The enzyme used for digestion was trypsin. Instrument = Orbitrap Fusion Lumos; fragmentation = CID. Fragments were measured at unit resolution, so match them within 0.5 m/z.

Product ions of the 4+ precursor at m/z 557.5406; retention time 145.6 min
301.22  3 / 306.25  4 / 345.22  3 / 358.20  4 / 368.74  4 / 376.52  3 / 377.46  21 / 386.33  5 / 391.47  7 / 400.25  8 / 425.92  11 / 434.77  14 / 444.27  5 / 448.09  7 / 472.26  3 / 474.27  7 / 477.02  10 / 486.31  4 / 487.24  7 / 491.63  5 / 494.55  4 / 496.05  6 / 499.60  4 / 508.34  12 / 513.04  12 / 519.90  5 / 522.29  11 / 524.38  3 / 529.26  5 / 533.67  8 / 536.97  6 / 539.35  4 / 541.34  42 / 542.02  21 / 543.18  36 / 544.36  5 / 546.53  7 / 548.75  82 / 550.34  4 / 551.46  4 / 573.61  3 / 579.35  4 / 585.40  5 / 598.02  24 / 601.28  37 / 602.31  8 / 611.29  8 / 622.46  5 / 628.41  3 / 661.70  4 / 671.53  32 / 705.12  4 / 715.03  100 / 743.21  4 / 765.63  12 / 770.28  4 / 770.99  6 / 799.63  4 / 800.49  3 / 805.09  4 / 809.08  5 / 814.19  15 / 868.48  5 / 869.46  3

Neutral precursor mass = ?
Taking the proton mass 1.00728 off the m/z and then multiplying by 4 gives 2226.133 Da.

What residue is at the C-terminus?
It is arginine (R).

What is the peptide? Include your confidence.
(tmt)-QENPTSFLGHYLHEVAR
Confidence in the match: firm
Also possible: none

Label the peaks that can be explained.
- y3, 345.22
- b1, 358.20
- b5++, 400.25
- y4, 474.27
- y12+++, 477.02
- b2, 487.24
- y8++, 513.04
- y9++, 541.34
- y14+++, 543.18
- y10++, 598.02
- b3, 601.28
- y5, 611.29
- y11++, 671.53
- y12++, 715.03
- y13++, 765.63
- y14++, 814.19

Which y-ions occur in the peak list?
y3, y4, y5, y8, y9, y10, y11, y12, y13 and y14.

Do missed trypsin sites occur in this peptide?
None were missed.

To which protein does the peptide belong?
Albumin (Alb, P02770), residues 152 to 168.

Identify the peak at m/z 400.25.
mz=400.25; ion=b5++; description=the first 5 residues (QENPT), charge 2+